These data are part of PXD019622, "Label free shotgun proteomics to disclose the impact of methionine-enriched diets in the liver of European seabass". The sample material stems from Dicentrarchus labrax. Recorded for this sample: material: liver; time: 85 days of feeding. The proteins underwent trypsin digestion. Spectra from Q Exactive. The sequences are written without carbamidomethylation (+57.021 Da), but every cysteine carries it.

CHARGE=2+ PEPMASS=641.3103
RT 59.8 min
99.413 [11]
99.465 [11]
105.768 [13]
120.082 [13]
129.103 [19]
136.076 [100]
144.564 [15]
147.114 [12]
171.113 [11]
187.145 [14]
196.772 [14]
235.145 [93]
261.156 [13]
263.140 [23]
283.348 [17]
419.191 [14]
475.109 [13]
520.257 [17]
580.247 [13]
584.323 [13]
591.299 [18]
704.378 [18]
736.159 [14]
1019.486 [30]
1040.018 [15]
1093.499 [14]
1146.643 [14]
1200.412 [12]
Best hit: YVEADIAGMANK
Assignment confidence: 99%
Could also be: n/a
Elemental formula: C55H88N14O19S
Precursor error: -0.8 ppm
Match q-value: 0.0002
Stretches of unproven order: Y1-V2, E3-D5, G8-A10
Interpreted peaks:
- y1-H2O, 129.103
- Y immonium, 136.076
- y1, 147.114
- a2, 235.145
- y2, 261.156
- b2, 263.140
- y5, 520.257
- y6, 591.299
- y7, 704.378
- y10, 1019.486